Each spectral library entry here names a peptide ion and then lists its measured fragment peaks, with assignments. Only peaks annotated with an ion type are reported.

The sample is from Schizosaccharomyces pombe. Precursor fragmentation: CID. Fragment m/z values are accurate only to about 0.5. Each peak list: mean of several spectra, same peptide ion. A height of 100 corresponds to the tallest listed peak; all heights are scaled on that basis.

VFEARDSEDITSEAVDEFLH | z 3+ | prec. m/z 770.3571
1) 947.70	100 "b17 2+"
2) 825.70	99 "b15 2+"
3) 830.40	69 "y7"
4) 883.10	64 "b16 2+"
5) 1077.70	55 "b19 2+"
6) 775.70	42 "b14 2+"
7) 1162.50	41 "b10"
8) 831.40	37 "y7 iso1"
9) 1046.50	29 "y9"
10) 1147.50	29 "y10"
11) 545.20	29 "y4"
12) 416.30	24 "y3"
13) 1021.40	23 "a9 or b18 2+"
14) 1163.40	22 "b10 iso1"
15) 581.80	22 "b10 2+"
16) 1263.50	18 "b11"
17) 574.40	17 "y10 2+"
18) 1047.50	14 "y9 iso1"
19) 932.40	13 "y16 2+"
20) 1032.00	12 "y18 2+"
21) 603.40	11 "b5"
22) 816.50	10 "b15-H2O 2+"
23) 525.30	10 "b9 2+"
24) 546.30	10 "y4 iso1"
Estimated confidence: almost certain

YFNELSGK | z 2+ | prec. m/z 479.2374
1) 647.30	100 "y6"
2) 470.00	98 "precursor-H2O 2+"
3) 283.10	50 "a2"
4) 648.40	18 "y6 iso1"
5) 311.10	18 "b2"
6) 291.20	10 "y3"
7) 794.40	9 "y7"
8) 533.40	9 "y5"
9) 404.30	6 "y4"
10) 425.10	3 "b3"
11) 554.20	2 "b4"
12) 630.30	2 "y6-NH3"
13) 650.20	2 "b5-NH3"
14) 629.40	2 "y6-H2O"
Estimated confidence: almost certain

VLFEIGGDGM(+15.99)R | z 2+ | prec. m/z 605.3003
1) 721.40	100 "y7"
2) 499.30	99 "y9 2+"
3) 596.10	91 "precursor-H2O 2+"
4) 997.40	82 "y9"
5) 551.20	81 "y5"
6) 850.40	48 "y8"
7) 489.20	47 "b4"
8) 659.40	33 "b6"
9) 584.30	29 "b5-H2O"
10) 379.20	28 "y3"
11) 998.50	21 "y9 iso1"
12) 494.20	20 "y4"
13) 722.40	17 "y7 iso1"
14) 490.40	14 "b4 iso1"
15) 831.30	13 "b8"
16) 213.10	13 "b2"
17) 471.20	13 "b4-H2O"
18) 552.20	11 "y5 iso1"
19) 555.80	11 "y10 2+"
20) 851.50	11 "y8 iso1"
21) 716.40	11 "b7"
22) 660.40	9 "b6 iso1"
23) 1035.40	7 "b10"
24) 461.30	7 "a4"
25) 360.30	6 "b3"
26) 585.30	6 "b5-H2O iso1"
27) 185.20	6 "a2"
Estimated confidence: almost certain

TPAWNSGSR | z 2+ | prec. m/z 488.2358
1) 437.90	100 "y8 2+"
2) 520.20	85 "y5"
3) 706.40	73 "y6"
4) 777.40	67 "y7"
5) 406.10	25 "y4"
6) 456.10	19 "b4"
7) 778.40	17 "y7 iso1"
8) 270.20	15 "b3"
9) 199.10	14 "b2"
10) 252.10	14 "b3-H2O"
11) 707.40	13 "y6 iso1"
12) 319.10	10 "y3"
13) 389.20	8 "y7 2+ or y4-NH3"
14) 874.30	6 "y8"
15) 171.10	6 "a2"
16) 175.20	6 "y1"
17) 407.30	5 "y4 iso1"
18) 552.20	5 "b5-H2O"
19) 181.10	4 "b2-H2O"
Estimated confidence: almost certain